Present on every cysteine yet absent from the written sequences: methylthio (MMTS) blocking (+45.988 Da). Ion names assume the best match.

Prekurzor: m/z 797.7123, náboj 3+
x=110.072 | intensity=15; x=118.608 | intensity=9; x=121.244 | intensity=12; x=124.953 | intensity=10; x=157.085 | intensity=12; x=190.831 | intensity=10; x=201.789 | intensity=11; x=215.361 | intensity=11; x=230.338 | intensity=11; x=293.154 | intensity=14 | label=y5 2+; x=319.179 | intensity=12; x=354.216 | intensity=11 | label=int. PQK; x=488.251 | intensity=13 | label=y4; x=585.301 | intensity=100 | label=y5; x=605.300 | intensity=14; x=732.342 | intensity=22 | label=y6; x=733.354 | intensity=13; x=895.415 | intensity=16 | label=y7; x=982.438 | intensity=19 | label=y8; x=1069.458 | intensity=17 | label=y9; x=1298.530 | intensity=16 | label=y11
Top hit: IPQKPGGVSGTANDSSYM[+15.9949]PPESR (90%)
Modified residues: oxidation on M18
Elemental formula: C100H159N29O37S
Matched intensity: 62%
Backbone bonds with an ion: 7 of 22
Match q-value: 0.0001
Protein match: Mitochondrial inner membrane protein SHH4 (SHH4, Q06236)
Neutral mass: 2390.115 Da
Order not fixed by the main ion series: I1-A12, N13-D14, P20-R23

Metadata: This sample is of Saccharomyces cerevisiae origin. Proteolysis was carried out with trypsin.